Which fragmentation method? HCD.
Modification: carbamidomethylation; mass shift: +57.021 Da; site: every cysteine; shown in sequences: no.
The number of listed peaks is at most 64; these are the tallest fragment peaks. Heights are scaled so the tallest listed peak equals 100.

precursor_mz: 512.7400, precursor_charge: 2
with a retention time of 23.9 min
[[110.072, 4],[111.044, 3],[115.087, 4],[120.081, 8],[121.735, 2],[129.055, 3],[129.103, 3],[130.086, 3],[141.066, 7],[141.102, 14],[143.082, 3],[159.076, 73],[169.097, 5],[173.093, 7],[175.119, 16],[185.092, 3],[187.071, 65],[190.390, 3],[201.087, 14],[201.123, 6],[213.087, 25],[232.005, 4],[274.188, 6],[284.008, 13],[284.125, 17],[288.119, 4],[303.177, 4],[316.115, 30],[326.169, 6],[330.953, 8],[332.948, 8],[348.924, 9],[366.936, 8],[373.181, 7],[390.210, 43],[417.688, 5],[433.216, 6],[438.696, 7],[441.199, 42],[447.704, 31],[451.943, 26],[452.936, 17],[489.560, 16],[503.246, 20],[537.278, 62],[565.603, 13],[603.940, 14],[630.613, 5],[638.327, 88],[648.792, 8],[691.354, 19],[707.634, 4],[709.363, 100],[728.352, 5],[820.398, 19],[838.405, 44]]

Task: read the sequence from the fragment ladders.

From precursor m/z 512.7400 and charge 2+, the neutral mass comes to 1023.465 Da.

y ladder, read from the C-terminal end, beginning with water plus a proton (19.018):
y1 175.119: +156.101 = R
y2 303.177: +128.058 = Q
y3 390.210: +87.033 = S
y4 537.278: +147.068 = F
y5 638.327: +101.049 = T
y6 709.363: +71.036 = A
y7 838.405: +129.042 = E
Interval from the last y ion to the full peptide (MH+): 186.07 = a gap (could be W, or A + D, or E + G, in either order)

b series from the N-terminal end, starting value H+ (1.007):
b 187.071: +186.064 = a gap (could be W, or A + D, or E + G, in either order)
b 316.115: +129.044 = E

These singly charged ions give only part of the sequence: <gap 186.064>EATFSQR.

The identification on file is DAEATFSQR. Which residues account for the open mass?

186.064 = DA (calculated 186.064)
The whole peptide comes to 1023.462 Da, against 1023.465 measured.

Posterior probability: 99%
Fragment assignments:
- 709.363: y(6)
- 638.327: y(5)
- 159.076: a(2)
- 187.071: b(2)
- 537.278: y(4)
- 838.405: y(7)
- 390.210: y(3)
- 316.115: b(3)
- 691.354: y(6)-H2O
- 820.398: y(7)-H2O
- 175.119: y(1)
- 201.087: int. AE
- 120.081: immonium F
- 373.181: y(3)-NH3
- 173.093: int. AT
- 288.119: a(3)
- 303.177: y(2)